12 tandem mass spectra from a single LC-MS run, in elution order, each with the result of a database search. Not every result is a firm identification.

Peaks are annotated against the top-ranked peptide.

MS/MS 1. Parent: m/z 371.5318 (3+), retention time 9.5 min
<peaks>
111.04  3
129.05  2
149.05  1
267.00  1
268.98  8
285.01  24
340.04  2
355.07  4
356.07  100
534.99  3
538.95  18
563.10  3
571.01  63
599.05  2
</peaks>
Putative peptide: no reliable match

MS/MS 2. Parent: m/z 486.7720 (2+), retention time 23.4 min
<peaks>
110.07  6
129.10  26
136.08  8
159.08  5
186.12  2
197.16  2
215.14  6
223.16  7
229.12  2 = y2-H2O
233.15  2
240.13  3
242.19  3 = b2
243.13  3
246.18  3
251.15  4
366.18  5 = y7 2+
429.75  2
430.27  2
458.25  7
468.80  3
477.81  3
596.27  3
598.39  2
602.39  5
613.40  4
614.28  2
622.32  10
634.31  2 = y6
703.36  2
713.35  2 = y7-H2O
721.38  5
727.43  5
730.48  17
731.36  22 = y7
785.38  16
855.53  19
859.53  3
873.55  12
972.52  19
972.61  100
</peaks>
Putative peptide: KLPSDGKEV
Reliability: 70%
Next best: KIPGEKDSV (5%); anything else (25%)
More than one sequence is compatible with the scan.

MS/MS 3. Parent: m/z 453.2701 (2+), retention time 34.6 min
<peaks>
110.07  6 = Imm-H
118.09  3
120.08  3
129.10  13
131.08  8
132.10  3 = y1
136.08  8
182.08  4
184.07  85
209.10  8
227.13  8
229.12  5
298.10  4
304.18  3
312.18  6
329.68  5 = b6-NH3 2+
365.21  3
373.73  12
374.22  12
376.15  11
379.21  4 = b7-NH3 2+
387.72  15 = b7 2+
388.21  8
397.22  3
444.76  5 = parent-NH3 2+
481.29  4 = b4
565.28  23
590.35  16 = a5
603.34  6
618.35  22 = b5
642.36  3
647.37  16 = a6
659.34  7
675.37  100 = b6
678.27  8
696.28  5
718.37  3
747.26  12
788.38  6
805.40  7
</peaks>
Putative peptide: PRINHGVL
Reliability: 75%
Next best: anything else (25%)

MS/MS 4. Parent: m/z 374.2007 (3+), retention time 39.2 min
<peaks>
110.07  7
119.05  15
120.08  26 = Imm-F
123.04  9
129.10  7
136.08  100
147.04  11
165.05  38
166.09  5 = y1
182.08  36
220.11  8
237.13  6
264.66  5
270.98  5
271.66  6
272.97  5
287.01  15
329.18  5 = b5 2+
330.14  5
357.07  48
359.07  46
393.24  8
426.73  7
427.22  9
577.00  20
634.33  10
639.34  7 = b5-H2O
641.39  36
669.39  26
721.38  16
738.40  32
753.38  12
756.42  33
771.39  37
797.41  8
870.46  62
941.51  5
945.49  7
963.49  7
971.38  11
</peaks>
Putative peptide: RQRDTGQIF
Reliability: 50%
Next best: anything else (50%)
Probably mixed in: VHRYLSNAY, charge 3, m/z 374.86; its peaks: 182.08 is y1 | 237.13 is b2 | 393.24 is b3 | 669.39 is b5 | 756.42 is b6 | 870.46 is b7

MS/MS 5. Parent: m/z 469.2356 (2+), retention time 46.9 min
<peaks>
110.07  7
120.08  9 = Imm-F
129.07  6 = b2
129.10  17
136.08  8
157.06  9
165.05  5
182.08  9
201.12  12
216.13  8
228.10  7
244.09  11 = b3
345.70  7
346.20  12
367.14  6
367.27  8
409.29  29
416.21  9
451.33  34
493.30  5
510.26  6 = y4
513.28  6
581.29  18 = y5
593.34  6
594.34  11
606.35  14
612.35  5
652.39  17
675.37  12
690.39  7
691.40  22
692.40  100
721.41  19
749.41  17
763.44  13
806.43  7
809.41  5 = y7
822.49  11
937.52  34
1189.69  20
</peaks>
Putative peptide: GADIASKEF
Reliability: 85%
Next best: anything else (15%)
Mass error: +1.5 ppm | From protein: Lysine-specific demethylase 5B (KDM5B, Q9UGL1)
Probably mixed in: DGIARVHGL, charge 2, m/z 469.26; its peaks: 513.28 is b5 | 612.35 is b6 | 652.39 is y6 | 749.41 is b7 | 806.43 is b8 | 822.49 is y8

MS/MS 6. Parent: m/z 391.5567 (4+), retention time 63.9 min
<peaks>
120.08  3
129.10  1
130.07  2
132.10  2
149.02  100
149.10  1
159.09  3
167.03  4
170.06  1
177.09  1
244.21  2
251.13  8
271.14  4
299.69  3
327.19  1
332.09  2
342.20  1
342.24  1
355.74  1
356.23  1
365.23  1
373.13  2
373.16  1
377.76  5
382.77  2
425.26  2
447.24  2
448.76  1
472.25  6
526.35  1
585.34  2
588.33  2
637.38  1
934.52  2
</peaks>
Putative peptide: unidentified

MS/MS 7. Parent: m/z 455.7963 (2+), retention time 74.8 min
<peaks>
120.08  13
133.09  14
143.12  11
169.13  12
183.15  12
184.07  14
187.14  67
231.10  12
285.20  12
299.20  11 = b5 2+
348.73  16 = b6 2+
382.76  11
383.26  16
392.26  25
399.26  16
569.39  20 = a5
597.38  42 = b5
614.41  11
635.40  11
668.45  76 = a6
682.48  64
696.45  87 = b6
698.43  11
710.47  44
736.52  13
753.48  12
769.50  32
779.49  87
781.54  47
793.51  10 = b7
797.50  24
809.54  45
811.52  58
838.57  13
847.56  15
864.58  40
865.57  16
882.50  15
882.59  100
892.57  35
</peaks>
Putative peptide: PSRKKVPV
Reliability: 50%
Next best: VRVNKVPV (10%); anything else (40%)
More than one sequence is compatible with the scan.

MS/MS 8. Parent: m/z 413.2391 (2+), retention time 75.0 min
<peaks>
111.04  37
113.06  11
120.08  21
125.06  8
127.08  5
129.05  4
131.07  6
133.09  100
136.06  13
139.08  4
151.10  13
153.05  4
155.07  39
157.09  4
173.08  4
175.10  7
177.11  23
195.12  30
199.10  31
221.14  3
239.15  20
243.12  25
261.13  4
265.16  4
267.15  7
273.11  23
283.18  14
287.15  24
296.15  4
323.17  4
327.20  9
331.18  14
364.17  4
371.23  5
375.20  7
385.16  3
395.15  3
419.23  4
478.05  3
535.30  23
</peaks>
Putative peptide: not identified

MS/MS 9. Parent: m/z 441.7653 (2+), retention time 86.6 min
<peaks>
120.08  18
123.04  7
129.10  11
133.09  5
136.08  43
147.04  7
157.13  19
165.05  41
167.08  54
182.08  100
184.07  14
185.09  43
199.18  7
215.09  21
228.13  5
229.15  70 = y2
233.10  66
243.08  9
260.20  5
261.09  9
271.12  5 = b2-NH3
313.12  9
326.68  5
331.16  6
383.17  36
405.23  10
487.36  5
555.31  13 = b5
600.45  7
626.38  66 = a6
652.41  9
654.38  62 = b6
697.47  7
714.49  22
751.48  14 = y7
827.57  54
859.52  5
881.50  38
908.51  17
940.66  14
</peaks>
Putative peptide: MRLPGVPL
Reliability: 80%
Next best: anything else (20%)

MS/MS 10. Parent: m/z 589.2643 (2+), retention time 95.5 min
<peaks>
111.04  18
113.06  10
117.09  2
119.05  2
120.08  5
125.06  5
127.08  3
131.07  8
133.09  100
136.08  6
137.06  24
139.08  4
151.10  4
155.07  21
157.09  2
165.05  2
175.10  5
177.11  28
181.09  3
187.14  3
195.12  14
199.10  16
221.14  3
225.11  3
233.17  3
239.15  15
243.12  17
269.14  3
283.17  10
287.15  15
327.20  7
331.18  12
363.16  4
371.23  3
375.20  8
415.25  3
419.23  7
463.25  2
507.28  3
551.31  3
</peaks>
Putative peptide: unassigned

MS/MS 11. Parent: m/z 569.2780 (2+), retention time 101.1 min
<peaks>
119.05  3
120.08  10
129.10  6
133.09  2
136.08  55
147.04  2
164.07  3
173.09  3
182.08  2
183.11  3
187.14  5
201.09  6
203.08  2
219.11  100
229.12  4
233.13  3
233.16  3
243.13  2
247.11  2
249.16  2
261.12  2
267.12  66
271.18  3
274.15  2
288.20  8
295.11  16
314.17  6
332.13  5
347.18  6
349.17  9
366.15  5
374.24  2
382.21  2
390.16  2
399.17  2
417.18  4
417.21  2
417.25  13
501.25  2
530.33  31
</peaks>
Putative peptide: no confident match

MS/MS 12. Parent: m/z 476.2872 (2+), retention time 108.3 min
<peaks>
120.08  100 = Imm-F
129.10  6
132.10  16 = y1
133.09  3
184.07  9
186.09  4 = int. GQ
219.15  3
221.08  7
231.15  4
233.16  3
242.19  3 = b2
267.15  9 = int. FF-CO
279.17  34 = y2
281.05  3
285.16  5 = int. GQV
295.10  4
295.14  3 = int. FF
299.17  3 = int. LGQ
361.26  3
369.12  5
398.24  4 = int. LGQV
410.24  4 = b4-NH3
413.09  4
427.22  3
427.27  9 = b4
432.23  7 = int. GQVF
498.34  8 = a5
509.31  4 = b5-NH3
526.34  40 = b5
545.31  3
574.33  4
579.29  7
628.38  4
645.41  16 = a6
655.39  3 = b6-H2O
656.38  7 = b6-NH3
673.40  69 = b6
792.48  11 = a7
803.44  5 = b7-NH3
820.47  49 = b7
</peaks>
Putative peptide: KLGQVFFL
Reliability: 90%
Mass error: +1.0 ppm | From protein: Phospholipid-transporting ATPase VB (ATP10B, O94823)

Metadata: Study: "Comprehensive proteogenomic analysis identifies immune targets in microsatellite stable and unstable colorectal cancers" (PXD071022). Origin (species): Homo sapiens. HLA class I immunopeptidomics of primary colorectal tumours was combined with matched RNA-seq. The aim was to find tumour-associated and aberrantly expressed tumour-specific antigens, and to test whether microsatellite-stable tumours are antigen poor compared with microsatellite-unstable ones. Each tumour gave one immunoprecipitation, injected twice. Frozen tumour tissue was homogenised and lysed in CHAPS. MHC I complexes were immunoprecipitated with W6/32, eluted with acid and peptides desalted on C18 stage tips. Runs used a nanoLC Aurora 25 cm C18 column with a 106 min gradient on an Orbitrap Ascend in DDA mode. Conditions of this sample: material: primary tumor tissue (colon); clinical group: colorectal adenocarcinoma; extract: HLA class I peptides (W6/32 immunoprecipitation). No digest: the peptides were measured without adding a protease. Spectra were acquired on Orbitrap Ascend.